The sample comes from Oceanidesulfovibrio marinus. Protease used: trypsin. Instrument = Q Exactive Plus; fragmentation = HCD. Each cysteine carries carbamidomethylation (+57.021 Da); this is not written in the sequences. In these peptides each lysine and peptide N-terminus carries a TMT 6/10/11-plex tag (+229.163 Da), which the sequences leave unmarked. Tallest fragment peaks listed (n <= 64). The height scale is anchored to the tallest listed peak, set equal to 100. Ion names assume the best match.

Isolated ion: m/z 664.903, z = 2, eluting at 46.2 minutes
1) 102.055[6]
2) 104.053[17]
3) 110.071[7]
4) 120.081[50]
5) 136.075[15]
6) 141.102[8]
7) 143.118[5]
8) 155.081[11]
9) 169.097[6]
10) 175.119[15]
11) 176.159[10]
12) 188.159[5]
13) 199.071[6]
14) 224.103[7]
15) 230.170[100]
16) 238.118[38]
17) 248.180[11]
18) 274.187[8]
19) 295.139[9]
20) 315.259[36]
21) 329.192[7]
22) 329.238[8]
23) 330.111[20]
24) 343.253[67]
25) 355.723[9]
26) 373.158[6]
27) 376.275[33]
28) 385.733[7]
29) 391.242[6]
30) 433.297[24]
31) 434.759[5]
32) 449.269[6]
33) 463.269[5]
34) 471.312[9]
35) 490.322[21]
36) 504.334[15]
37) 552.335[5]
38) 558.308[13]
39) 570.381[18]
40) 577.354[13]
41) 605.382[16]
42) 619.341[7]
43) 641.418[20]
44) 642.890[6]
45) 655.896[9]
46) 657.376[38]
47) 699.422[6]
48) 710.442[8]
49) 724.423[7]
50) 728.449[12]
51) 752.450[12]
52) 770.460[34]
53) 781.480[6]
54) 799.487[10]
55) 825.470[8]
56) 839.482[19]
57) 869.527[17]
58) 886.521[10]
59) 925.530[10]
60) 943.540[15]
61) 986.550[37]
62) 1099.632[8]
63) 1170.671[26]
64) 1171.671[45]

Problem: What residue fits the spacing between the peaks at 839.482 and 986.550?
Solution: Observed difference: 147.068. Matching residue: phenylalanine (F). Residue mass: 147.068.

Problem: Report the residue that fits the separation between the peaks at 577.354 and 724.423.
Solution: The residue mass of phenylalanine (F) is 147.068, which matches the gap of 147.069.

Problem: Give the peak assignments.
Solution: 120.081: immonium F, 230.170: tag ion, 315.259: a1, 343.253: b1, 376.275: y1, 433.297: y2, 490.322: b2, 504.334: y3, 577.354: b3, 605.382: y4, 655.896: prec-H2O(2+), 724.423: b4, 752.450: y5, 825.470: b5, 839.482: y6, 986.550: y7

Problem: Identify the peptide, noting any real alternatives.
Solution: IFSFTAGK, 0.99

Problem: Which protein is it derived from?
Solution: TrkA family potassium uptake protein (E8L03_18615, A0ABX6NMF7), residues 148 to 155 (not unique: other genes encoding it, 1).

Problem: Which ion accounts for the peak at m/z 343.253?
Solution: The peak at m/z 343.253 is the ion b1, which here means the first residue (I), charge 1+.

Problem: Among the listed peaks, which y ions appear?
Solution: y1, y2, y3, y4, y5, y6 and y7.